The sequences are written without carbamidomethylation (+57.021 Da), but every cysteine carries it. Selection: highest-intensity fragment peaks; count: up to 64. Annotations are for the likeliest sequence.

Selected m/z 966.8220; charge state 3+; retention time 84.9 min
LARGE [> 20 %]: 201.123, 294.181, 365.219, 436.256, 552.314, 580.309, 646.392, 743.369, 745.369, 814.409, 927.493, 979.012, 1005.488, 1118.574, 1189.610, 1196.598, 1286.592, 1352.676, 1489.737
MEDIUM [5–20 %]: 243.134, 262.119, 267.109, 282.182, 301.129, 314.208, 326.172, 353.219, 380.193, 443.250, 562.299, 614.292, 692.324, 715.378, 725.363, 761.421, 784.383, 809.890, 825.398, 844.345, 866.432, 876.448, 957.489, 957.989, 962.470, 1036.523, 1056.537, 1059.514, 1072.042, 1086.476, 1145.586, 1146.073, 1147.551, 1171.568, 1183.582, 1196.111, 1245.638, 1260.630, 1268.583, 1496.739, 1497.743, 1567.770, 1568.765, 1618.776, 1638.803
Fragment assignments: 262.119 b3, 876.448 b17^2, 962.470 y8, 979.012 y18^2, 1036.523 y19^2, 1072.042 y20^2, 1145.586 y21^2, 1146.073 b22-17^2, 1147.551 y10, 1196.111 y22^2, 1245.638 y23^2, 1260.630 y11, 1638.803 b16
Proposed peptides:
- GFGFVTFADPASVDKVLGQPHHELDSK - strong
Modifications: none
Molecular formula: C132H196N34O40
Error: +3.2 ppm
Share of listed intensity explained: 12%
Backbone bonds with an ion: 10 of 26
Protein's organism: Homo sapiens
Neutral mass: 2897.444 Da
Residues the ladder does not order: G1-G3, P10-V16, G18-Q19, P20-K27

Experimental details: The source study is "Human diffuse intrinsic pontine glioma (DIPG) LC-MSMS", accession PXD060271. The sample material stems from Homo sapiens. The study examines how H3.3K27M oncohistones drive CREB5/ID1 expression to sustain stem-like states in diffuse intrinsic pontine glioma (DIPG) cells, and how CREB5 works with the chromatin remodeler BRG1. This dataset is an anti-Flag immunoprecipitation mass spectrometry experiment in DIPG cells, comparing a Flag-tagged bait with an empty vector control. Proteins were proteolysed with trypsin. Peptides were fragmented with HCD and the spectra were recorded on Q Exactive HF.